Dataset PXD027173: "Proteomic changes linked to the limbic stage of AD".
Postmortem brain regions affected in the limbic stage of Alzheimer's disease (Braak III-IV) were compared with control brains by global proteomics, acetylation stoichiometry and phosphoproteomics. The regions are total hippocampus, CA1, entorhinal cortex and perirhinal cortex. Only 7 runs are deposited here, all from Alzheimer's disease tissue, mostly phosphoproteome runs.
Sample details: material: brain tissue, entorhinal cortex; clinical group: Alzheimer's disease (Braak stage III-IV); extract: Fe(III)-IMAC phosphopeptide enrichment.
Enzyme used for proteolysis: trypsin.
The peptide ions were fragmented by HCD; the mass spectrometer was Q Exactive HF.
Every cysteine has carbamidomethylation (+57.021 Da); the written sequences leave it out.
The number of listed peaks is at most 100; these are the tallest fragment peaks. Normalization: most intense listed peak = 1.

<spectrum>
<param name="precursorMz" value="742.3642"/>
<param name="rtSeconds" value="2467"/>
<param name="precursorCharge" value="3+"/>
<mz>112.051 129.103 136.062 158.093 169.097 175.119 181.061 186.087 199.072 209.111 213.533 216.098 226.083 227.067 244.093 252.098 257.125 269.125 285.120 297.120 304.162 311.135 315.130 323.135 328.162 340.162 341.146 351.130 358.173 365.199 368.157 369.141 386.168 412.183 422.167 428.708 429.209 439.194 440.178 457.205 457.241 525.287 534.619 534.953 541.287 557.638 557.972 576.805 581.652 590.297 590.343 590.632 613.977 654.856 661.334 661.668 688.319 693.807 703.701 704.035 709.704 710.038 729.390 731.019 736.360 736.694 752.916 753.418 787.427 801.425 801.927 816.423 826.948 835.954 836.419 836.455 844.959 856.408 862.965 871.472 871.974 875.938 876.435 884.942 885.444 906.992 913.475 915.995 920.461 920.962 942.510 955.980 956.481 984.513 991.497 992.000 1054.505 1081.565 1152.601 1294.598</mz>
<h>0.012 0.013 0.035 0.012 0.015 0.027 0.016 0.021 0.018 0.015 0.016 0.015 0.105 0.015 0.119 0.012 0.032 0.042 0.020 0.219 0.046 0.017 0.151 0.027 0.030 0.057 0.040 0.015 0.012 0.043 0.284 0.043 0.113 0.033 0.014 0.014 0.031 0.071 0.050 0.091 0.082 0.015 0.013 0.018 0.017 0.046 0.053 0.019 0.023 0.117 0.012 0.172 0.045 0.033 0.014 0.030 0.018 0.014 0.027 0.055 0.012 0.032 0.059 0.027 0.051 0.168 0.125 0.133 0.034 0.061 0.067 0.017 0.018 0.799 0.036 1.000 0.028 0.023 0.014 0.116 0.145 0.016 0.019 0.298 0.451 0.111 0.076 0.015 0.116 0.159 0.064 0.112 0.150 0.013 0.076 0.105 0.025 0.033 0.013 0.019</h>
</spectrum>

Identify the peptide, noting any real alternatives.
ENAAAPS[Phospho]PVRAPAPSPAKEER [almost certain, 99%]

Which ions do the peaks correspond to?
175.119 -> y1 +R; 304.162 -> y2 +E; 729.390 -> y6; 365.199 -> y6++; 816.423 -> y7 +S; 913.475 -> y8 +P; 457.241 -> y8++; 984.513 -> y9 +A; 1081.565 -> y10 +P; 541.287 -> y10++; 1152.601 -> y11 +A; 576.805 -> y11++; 654.856 -> y12++ +R; 752.916 -> y14++ +PV; 836.419 -> y15++ +S[Phospho]; 884.942 -> y16++ +P; 920.461 -> y17++ +A; 955.980 -> y18++ +A; 991.497 -> y19++ +A; 661.334 -> y19+++; 244.093 -> b2 +EN; 315.130 -> b3 +A; 386.168 -> b4 +A; 457.205 -> b5 +A; 158.093 -> y1-NH3; 787.427 -> y15-H3PO4++; 835.954 -> y16-H3PO4++; 875.938 -> y16-H2O++; 876.435 -> y16-NH3++; 871.472 -> y17-H3PO4++; 906.992 -> y18-H3PO4++; 942.510 -> y19-H3PO4++; 226.083 -> b2-H2O; 227.067 -> b2-NH3; 297.120 -> b3-H2O; 368.157 -> b4-H2O; 369.141 -> b4-NH3; 439.194 -> b5-H2O; 440.178 -> b5-NH3; 1294.598 -> b13-H2O; 216.098 -> a2; 358.173 -> a4; 429.209 -> a5; 709.704 -> prec-H3PO4+++; 736.360 -> prec-H2O+++; 736.694 -> prec-NH3+++; 169.097 -> int AP; 186.087 -> int NA; 257.125 -> int NAA; 328.162 -> int NAAA; 688.319 -> int PS[Phospho]PVRA; 661.668 -> y19+++ M+1; 753.418 -> y14++ M+1; 836.455 -> y16-H3PO4++ M+1; 871.974 -> y17-H3PO4++ M+1; 885.444 -> y16++ M+1; 920.962 -> y17++ M+1; 956.481 -> y18++ M+1; 992.000 -> y19++ M+1